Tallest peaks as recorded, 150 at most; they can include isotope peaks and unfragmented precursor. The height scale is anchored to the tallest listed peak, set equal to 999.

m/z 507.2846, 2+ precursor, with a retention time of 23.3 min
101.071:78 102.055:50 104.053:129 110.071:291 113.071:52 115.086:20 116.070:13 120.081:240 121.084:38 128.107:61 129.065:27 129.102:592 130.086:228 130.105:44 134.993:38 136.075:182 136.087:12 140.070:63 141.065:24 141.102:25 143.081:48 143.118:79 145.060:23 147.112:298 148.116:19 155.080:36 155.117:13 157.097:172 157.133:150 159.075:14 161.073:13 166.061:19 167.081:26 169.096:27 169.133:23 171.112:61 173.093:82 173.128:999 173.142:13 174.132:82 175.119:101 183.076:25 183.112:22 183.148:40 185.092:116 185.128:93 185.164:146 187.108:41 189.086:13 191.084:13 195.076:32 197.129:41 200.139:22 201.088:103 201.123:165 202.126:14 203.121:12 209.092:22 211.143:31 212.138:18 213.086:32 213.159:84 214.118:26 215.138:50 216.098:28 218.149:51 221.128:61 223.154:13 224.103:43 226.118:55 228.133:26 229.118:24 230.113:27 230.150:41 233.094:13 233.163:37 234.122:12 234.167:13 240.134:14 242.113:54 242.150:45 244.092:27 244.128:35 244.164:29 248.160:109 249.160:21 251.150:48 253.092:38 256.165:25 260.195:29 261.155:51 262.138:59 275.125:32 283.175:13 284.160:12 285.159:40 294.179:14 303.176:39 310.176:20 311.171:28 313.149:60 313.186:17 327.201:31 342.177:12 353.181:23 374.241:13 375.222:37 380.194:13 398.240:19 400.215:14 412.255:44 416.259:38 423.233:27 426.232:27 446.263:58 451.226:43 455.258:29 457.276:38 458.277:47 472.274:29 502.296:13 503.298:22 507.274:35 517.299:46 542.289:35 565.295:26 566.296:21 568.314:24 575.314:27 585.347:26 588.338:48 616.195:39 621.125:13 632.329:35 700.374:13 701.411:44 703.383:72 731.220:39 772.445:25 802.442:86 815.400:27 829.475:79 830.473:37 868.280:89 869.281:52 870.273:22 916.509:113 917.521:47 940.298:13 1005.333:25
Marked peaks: 129.10 (y1-H2O) | 130.09 (y1-NH3) | 130.11 (y1-H2O isotope) | 147.11 (y1) | 148.12 (y1 isotope) | 157.10 (a2) | 167.08 (b2-H2O) | 185.09 (b2) | 214.12 (a3) | 216.10 (int. SGA) | 224.10 (b3-H2O) | 242.11 (b3) | 242.15 (int. GAL) | 244.13 (y2-H2O) | 256.17 (int. ALA) | 262.14 (y2) | 313.15 (b4) | 313.19 (int. GALA) | 327.20 (int. ALAA) | 375.22 (y3) | 398.24 (a5) | 426.23 (b5) | 446.26 (y4) | 517.30 (y5) | 568.31 (b7) | 588.34 (y6) | 701.41 (y7) | 772.45 (y8) | 829.48 (y9) | 830.47 (y9 isotope) | 916.51 (y10)
Best match: PSGALAAAIDK
Probability correct: 0.99
Molecular formula: C44H76N12O15; Intensity explained: 28%; Cleavages seen: 10 of 10; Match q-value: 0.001; Protein match: Superoxide dismutase [Fe] (PCOR1329_LOCUS74928, A0ABN9XBY3); Position in protein: 150-160; Neutral mass: 1012.555 Da

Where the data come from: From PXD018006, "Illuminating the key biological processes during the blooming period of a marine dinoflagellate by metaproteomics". Sample: Prorocentrum donghaiense. The digestion used trypsin. Acquired on Q Exactive HF with HCD.